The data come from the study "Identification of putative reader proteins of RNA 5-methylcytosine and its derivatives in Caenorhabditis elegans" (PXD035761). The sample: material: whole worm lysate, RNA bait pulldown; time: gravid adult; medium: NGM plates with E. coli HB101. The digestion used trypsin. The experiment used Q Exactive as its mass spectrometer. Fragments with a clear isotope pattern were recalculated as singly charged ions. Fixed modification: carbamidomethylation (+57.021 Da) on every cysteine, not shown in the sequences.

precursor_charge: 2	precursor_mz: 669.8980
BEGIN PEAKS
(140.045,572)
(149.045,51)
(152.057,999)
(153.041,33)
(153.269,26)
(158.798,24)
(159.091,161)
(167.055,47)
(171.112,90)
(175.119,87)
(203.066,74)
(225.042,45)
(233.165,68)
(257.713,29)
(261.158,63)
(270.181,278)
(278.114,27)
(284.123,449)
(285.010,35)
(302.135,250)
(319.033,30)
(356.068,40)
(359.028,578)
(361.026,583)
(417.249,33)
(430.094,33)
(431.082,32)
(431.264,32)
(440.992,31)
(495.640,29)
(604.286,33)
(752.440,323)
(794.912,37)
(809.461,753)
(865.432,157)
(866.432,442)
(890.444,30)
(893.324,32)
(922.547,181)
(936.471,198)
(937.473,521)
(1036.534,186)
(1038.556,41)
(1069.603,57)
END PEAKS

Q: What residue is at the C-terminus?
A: It is arginine (R).

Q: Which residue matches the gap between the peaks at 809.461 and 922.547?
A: The residue matching the gap of 113.086 is leucine or isoleucine (L/I), residue mass 113.084.

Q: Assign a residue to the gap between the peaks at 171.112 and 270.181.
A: Gap: 99.069 | Match: valine (V) | Residue mass: 99.068

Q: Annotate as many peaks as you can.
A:
175.119,y1
752.440,y7
809.461,y8
922.547,y9
171.112,b2
270.181,b3
417.249,b4

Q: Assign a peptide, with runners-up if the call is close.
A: GLVFIGPPAQAIR (prob. 0.99)

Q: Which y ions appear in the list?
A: y1, y7, y8 and y9.

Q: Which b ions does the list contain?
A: b2, b3 and b4.

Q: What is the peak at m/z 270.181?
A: The ion observed at m/z 270.181 is b3. It represents the first 3 residues (GLV), charge 1+.

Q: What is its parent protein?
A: Methylcrotonoyl-CoA carboxylase subunit alpha, mitochondrial (mccc-1, O45430), residues 116 to 128.